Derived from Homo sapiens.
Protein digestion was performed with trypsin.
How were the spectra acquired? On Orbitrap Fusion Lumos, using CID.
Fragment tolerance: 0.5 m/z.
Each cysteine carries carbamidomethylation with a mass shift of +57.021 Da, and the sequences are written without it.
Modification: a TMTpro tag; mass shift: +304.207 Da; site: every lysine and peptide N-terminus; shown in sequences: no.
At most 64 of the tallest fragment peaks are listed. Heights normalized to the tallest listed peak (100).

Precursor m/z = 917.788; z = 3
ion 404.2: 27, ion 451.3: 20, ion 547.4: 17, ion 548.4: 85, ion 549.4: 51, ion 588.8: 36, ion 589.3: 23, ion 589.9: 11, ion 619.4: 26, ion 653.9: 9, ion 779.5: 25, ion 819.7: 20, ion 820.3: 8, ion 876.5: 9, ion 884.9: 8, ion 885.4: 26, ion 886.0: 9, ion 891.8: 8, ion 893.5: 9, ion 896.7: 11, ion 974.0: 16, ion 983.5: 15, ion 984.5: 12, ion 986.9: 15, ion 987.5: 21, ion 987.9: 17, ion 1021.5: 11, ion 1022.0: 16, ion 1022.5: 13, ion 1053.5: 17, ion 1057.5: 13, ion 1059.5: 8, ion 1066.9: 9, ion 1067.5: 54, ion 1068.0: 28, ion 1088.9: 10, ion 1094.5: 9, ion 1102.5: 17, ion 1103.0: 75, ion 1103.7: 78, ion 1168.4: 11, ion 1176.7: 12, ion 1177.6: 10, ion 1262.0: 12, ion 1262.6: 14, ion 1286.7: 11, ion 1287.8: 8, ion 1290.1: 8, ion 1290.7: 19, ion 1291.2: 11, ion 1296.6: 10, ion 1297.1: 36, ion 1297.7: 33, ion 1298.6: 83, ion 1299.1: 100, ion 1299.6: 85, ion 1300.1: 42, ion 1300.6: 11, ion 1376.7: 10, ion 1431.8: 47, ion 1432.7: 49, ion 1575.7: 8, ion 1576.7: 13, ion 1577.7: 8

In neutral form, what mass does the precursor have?
Using (m/z − 1.00728) × 3, the mass is 2750.342 Da.

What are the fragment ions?
y1 = 451.3, b2 = 547.4, y2 = 548.4, b7++ = 588.8, y3 = 619.4, y4 = 779.5, b11++ = 819.7, b12++ = 884.9, y6 = 983.5, y6 isotope = 984.5, b14++ = 986.9, b15++ = 1066.9, b16++ = 1102.5, b7 = 1176.7, b7 isotope = 1177.6, b9 = 1376.7, y11 = 1575.7

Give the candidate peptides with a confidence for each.
IENRFPDEATCMGFCAPK (prob. 99%)

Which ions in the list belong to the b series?
b2, b7, b9, b11, b12, b14, b15 and b16.